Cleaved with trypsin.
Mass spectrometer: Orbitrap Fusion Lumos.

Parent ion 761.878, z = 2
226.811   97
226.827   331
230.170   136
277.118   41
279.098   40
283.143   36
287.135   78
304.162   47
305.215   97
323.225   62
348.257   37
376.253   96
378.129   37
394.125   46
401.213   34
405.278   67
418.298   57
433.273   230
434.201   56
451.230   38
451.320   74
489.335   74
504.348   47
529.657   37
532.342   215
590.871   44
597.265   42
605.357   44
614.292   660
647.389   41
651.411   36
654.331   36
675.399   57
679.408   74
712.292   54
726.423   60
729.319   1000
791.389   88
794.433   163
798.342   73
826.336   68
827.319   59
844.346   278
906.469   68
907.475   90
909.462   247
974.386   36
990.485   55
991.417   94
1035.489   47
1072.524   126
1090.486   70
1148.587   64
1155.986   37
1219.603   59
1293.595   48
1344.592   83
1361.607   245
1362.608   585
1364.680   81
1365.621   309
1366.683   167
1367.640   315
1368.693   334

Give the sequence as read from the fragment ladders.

The precursor at m/z 761.878 with charge 2+ has a neutral mass of 1521.741 Da.

y ladder (C-terminus first), start = water + proton (19.018):
y2 304.162: +285.144 = possibly E + R, or V + W
y3 451.230: +147.068 = F
y4 614.292: +163.062 = Y
y5 729.319: +115.027 = D
y6 844.346: +115.027 = possibly D
y7 991.417: +147.071 = F
y8 1090.486: +99.069 = V
Between the last y ion and the whole peptide (MH+): 432.26 = Q with the terminal +304.21

b series, read from the N-terminus, beginning at a proton (1.007):
b1 433.273: +432.266 = Q with the terminal +304.21
b2 532.342: +99.069 = V
b3 679.408: +147.066 = F
b4 794.433: +115.025 = possibly D
b5 909.462: +115.029 = D
b6 1072.524: +163.062 = Y
b7 1219.603: +147.079 = F
How far from the last b ion to MH+ minus water? 285.14 = possibly E + R, or V + W

From these steps alone: [TMTpro]-QVF<gap 115.025>DYF<gap 285.144>.

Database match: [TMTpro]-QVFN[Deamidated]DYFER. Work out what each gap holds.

N[Deamidated] weighs 115.027, for the gap of 115.025.
ER weighs 285.144, for the gap of 285.144.
Calculated mass 1521.742 Da; observed 1521.741 Da.

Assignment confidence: firm
Ion assignments:
m/z 304.162: y2 +ER
m/z 451.230: y3 +F
m/z 614.292: y4 +Y
m/z 729.319: y5 +D
m/z 844.346: y6 +N[Deamidated]
m/z 991.417: y7 +F
m/z 1090.486: y8 +V
m/z 433.273: b1 +[TMTpro]-Q
m/z 532.342: b2 +V
m/z 679.408: b3 +F
m/z 794.433: b4 +N[Deamidated]
m/z 909.462: b5 +D
m/z 1072.524: b6 +Y
m/z 1219.603: b7 +F
m/z 287.135: y2-NH3
m/z 434.201: y3-NH3
m/z 597.265: y4-NH3
m/z 712.292: y5-NH3
m/z 826.336: y6-H2O
m/z 827.319: y6-NH3
m/z 974.386: y7-NH3
m/z 405.278: a1
m/z 504.348: a2
m/z 651.411: a3
m/z 277.118: int(FE)
m/z 279.098: int(DY)
m/z 378.129: int(FN[Deamidated]D)
m/z 394.125: int(N[Deamidated]DY)
m/z 305.215: intact tag